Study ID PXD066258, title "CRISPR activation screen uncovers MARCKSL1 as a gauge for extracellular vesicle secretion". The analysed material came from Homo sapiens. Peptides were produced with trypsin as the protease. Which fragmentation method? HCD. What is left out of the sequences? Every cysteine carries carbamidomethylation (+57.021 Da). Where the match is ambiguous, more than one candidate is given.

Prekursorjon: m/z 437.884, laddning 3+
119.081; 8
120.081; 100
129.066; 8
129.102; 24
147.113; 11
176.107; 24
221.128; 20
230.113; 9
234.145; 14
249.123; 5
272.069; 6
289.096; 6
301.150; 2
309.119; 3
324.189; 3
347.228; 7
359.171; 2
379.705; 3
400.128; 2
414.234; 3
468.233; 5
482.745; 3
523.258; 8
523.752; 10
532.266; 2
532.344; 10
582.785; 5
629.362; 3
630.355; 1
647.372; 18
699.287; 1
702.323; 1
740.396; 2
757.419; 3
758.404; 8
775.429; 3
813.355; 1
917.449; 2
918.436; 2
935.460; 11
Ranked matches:
1. FTQCQN(deam)GKISK - 0.99
Modifications: deamidation on N6
Elemental formula: C55H90N16O19S
Intensity explained: 83%
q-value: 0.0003
Source protein: Structural maintenance of chromosomes protein 2 (SMC2, O95347)
Taxon: Homo sapiens
Neutral mass: 1310.630 Da
Residues the ladder does not order: G7-K8
Peak identities: {"imm F": 120.081, "y1-H2O+": 129.102, "a2+": 221.128, "y6+": 647.372, "y2+": 234.145, "y8+": 935.460, "y1+": 147.113, "y9-NH3++": 523.752, "y5+": 532.344, "int. TQ": 230.113, "y9-H2O++": 523.258, "y7-NH3+": 758.404, "y3+": 347.228, "int. QC": 289.096, "b2+": 249.123, "y8++": 468.233, "y10++": 582.785, "int. N(deam)GKI": 414.234, "y7-NH3++": 379.705, "y7-H2O+": 757.419, "y6-H2O+": 629.362, "y6++": 324.189, "y7+": 775.429, "y9++": 532.266, "b3-H2O+": 359.171, "int. N(deam)GK": 301.150, "y8-NH3+": 918.436, "y8-H2O+": 917.449}